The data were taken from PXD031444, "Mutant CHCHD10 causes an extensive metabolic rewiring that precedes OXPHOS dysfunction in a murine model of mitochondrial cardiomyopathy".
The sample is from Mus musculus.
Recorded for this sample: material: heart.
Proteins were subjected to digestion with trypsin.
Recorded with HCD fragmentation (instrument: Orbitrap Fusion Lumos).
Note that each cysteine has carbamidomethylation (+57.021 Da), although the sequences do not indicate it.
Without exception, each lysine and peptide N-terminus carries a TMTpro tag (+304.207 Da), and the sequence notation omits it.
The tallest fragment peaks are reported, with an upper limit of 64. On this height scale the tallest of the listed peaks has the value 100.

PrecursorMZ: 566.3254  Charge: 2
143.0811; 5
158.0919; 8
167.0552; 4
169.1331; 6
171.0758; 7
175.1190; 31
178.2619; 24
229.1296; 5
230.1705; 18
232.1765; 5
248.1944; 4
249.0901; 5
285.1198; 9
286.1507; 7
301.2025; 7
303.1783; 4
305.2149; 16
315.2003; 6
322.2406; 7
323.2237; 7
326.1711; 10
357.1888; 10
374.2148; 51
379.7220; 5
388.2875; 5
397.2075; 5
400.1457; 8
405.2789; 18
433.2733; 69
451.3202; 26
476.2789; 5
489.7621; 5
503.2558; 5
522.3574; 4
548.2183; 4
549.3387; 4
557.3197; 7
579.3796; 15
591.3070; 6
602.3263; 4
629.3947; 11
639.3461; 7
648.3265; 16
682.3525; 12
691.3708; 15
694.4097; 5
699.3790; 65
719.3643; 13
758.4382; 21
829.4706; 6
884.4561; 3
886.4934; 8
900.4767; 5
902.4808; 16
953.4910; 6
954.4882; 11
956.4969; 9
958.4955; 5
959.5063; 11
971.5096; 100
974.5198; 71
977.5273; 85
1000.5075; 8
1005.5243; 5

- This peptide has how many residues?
  8 residues in total.

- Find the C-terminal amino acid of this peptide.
  It is arginine (R).

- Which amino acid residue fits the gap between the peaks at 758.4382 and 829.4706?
  The observed gap, 71.0324, agrees with the residue mass of alanine (A), 71.0371.

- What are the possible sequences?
  QPVEAGAR (99%)

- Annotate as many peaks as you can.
  158.0919 (y1-NH3+); 175.1190 (y1+); 229.1296 (y2-NH3+); 286.1507 (y3-NH3+); 303.1783 (y3+); 305.2149 (tag ion); 326.1711 (internal PVE); 357.1888 (y4-NH3+); 374.2148 (y4+); 397.2075 (internal PVEA); 405.2789 (a1+); 433.2733 (b1+); 503.2558 (y5+); 557.3197 (prec-H2O++); 602.3263 (y6+); 629.3947 (b3+); 682.3525 (y7-NH3+); 699.3790 (y7+); 758.4382 (b4+); 829.4706 (b5+); 886.4934 (b6+)

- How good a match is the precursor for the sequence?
  Calculated m/z: 566.3257; error: -0.5 ppm.